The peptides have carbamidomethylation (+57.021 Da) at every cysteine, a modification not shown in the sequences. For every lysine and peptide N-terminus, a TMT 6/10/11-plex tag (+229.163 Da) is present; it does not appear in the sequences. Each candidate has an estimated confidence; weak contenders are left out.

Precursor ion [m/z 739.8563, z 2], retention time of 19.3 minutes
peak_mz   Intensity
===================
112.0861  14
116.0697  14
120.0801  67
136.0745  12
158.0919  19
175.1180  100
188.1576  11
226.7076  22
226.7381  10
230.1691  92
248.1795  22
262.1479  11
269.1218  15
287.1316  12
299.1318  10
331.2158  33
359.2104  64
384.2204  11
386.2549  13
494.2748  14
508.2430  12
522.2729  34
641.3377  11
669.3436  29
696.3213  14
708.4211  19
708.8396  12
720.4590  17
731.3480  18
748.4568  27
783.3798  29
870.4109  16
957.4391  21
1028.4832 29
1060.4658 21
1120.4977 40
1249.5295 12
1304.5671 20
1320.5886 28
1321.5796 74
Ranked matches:
  EYFNSTGFER	0.99
Mods: only the fixed ones | Chemical formula: C64[13C]4H96N15[15N]O21 | Monoisotopic mass: 1477.7040 Da | Explained intensity: 67% | From protein: Magnesium protoporphyrin IX methyltransferase, chloroplastic (CHLM, Q9SW18) | Protein positions: 95-104 | Observed mass: 1477.698 Da | Residues the ladder does not order: F8-E9
Assignments:
  112.0861 R-NH3 immonium
  120.0801 F immonium
  136.0745 Y immonium
  158.0919 y1-NH3
  175.1180 y1
  230.1691 whole tag
  287.1316 y2-NH3
  331.2158 a1
  359.2104 b1
  494.2748 a2
  508.2430 y4
  522.2729 b2
  641.3377 a3
  669.3436 b3
  696.3213 y6
  731.3480 parent-NH3²⁺
  783.3798 b4
  870.4109 b5
  957.4391 y8
  1028.4832 b7
  1120.4977 y9
  1304.5671 b9

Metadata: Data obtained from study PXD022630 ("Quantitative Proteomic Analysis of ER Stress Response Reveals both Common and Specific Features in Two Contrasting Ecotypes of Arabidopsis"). The sample material stems from Arabidopsis thaliana. Sample conditions: material: whole seedlings. The protease used was trypsin. The mass spectrometer used was Q Exactive, with HCD as the fragmentation method.